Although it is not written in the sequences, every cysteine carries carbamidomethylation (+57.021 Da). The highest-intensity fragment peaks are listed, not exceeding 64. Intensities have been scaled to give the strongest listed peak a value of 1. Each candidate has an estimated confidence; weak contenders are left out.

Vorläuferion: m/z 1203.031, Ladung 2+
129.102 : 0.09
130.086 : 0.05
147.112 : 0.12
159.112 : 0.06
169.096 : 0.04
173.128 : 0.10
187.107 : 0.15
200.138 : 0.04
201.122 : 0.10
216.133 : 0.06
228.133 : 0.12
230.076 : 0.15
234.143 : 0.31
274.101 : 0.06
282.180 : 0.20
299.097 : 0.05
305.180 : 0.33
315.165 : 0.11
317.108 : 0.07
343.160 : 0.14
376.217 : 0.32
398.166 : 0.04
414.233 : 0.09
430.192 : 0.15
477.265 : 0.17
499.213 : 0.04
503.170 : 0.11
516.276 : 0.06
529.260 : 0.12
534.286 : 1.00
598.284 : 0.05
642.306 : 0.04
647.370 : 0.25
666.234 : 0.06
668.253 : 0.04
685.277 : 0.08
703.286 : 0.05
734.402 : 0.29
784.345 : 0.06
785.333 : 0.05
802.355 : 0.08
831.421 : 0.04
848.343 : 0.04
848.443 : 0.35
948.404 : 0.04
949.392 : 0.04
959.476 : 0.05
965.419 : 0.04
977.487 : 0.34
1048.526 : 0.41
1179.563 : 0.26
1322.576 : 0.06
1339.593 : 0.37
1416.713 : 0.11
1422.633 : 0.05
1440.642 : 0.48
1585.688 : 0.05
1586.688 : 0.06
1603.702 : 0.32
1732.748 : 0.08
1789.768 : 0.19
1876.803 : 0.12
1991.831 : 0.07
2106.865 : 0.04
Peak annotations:
534.29 → y6
1440.64 → y14
1048.53 → y11
1339.59 → y13
848.44 → y9
977.49 → y10
305.18 → y3
1603.70 → y15
376.22 → y4
234.14 → y2
734.40 → y8
1179.56 → y12
647.37 → y7
282.18 → b3-H2O
1789.77 → y17
477.27 → y5
430.19 → int(SIND)
187.11 → b2
230.08 → int(ND)
343.16 → int(IND)
529.26 → b5
228.13 → int(IN)
1876.80 → y18
147.11 → y1
315.17 → int(SIN)
201.12 → int(SI)
173.13 → int(SI-CO)
129.10 → y1-H2O
414.23 → b4
1732.75 → y16
802.36 → b8
317.11 → int(NDS)
1991.83 → y19
516.28 → y6-H2O
784.35 → b8-H2O
159.11 → a2
1322.58 → y13-NH3
274.10 → int(SGE)
1586.69 → y15-NH3
216.13 → y2-H2O
785.33 → b8-NH3
299.10 → int(NDS-H2O)
598.28 → b6-H2O
130.09 → y1-NH3
959.48 → y10-H2O
1422.63 → y14-H2O
1585.69 → y15-H2O
965.42 → b9
169.10 → b2-H2O
200.14 → int(IN-CO)
831.42 → y9-NH3
First choice: VSINDSGEYTCMAENSIGTAASK (confident, 99%)
Mods: only the fixed ones
Chemical formula: C97H157N27O40S2
Calculated monoisotopic mass: 2404.0523 Da
Protein match: Titin (Ttn, A2ASS6)
Position in protein: 7029-7051
Protein's organism: Mus musculus
Measured neutral mass: 2404.047 Da
Order taken from the database: V1-S2, I3-N4

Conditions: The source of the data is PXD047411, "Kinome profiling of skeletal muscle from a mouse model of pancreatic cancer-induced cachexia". Sample source (organism): Mus musculus. Recorded for this sample: strain: C57BL/6J; material: quadriceps muscle; extract: multiplexed kinase inhibitor bead enrichment. Proteolysis was carried out with trypsin. For these measurements the instrument was Q Exactive HF and fragmentation was done by HCD.